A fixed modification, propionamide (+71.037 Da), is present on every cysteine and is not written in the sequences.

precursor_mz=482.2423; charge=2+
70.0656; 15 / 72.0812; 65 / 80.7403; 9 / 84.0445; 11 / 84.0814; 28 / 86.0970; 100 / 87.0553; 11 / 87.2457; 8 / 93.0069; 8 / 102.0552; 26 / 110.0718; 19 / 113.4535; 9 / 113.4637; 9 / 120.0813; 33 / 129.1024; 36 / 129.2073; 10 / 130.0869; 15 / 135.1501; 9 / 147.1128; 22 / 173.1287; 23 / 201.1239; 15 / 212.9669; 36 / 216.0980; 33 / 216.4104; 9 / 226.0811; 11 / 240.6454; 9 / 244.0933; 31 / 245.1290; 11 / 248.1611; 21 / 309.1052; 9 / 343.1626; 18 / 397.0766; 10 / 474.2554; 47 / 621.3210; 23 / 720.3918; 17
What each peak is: 147.1128 [y1]; 248.1611 [y2]; 474.2554 [y4]; 621.3210 [y5]; 720.3918 [y6]; 244.0933 [b2]; 343.1626 [b3]; 129.1024 [y1-18]; 130.0869 [y1-17]; 226.0811 [b2-18]; 87.0553 [a1]; 216.0980 [a2]; 245.1290 [FP internal]; 70.0656 [P immonium]; 72.0812 [V immonium]; 84.0445 [E-18 immonium]; 84.0814 [K-17 immonium]; 102.0552 [E immonium]; 120.0813 [F immonium]
Match: NEVFPETK (0.99)
Molecular formula: C43H66N10O15 | Monoisotopic mass: 962.4709 Da | Precursor mass error: -0.9 ppm | Explained intensity: 62% | Cleavages seen: 5 of 7 | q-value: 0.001 | Species: Bos taurus | Specificity: one end was not made by the enzyme | Residues whose order the peaks leave open: N1-E2, P5-E6

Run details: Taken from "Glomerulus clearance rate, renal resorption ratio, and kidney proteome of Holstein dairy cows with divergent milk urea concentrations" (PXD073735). This sample is of Bos taurus origin. Recorded for this sample: strain: German Holstein; material: kidney cortex and medulla; medium: total mixed ration, 15% crude protein. Cleaved with trypsin. The data come from Q Exactive HF.